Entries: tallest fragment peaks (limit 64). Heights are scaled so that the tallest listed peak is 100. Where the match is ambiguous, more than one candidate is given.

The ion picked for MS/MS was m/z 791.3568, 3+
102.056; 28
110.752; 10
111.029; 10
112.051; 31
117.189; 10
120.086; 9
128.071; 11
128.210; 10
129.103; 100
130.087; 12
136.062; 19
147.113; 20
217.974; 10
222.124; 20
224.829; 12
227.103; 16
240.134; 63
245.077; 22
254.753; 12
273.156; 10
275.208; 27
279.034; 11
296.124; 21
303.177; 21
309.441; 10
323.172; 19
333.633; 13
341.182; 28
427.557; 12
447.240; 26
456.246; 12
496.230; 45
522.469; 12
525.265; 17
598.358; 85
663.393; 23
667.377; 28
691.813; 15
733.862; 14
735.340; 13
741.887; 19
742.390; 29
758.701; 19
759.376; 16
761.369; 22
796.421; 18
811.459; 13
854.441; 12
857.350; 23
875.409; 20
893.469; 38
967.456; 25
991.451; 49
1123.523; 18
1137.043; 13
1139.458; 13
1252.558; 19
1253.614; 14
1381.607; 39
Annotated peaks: none made
Peptide matches: none found
Neutral mass: 2371.049 Da

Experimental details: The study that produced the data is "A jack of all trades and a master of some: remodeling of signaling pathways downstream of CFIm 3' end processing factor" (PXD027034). Taxonomy: Homo sapiens. The sample: material: cultured cells (cell line). Source instrument: Q Exactive HF.